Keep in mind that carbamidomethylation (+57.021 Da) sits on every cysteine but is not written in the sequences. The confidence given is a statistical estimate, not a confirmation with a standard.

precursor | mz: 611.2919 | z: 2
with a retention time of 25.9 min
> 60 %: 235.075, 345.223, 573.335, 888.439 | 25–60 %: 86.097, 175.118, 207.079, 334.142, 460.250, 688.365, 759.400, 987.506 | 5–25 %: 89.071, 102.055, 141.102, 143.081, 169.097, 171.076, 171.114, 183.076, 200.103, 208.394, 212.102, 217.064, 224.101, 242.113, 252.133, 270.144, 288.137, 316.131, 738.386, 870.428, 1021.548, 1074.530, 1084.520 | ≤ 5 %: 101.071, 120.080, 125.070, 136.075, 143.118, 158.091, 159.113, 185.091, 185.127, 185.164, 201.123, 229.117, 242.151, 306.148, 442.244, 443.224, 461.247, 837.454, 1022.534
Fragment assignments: imm(L/I) (86.097), imm(E) (102.055), internal-GL-CO (143.118), y1-NH3 (158.091), b2-CH4SO (171.076), internal-GL (171.114), y1 (175.118), internal-VE-CO (201.123), a2 (207.079), b2-H2O (217.064), internal-VE (229.117), b2 (235.075), b3-CH4SO (270.144), a3 (306.148), b3-H2O (316.131), b3 (334.142), y3 (345.223), y4-NH3 (443.224), y4 (460.250), y5 (573.335), y6 (688.365), y7 (759.400), y8-H2O (870.428), y8 (888.439), y9 (987.506), y10 (1074.530)
Possible identities:
1. M[Oxidation]SVEADIN[Deamidated]GLR: firm
PTMs: oxidation on M1 and deamidation on N8 | Elemental formula: C49H84N14O20S | Bond coverage: 9 of 10 | Residues whose order the peaks leave open: G9-L10

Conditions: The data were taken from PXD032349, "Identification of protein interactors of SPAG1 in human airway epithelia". The sample was sourced from Homo sapiens. The digestion used trypsin. The spectra come from Q Exactive HF, and fragmentation was by HCD.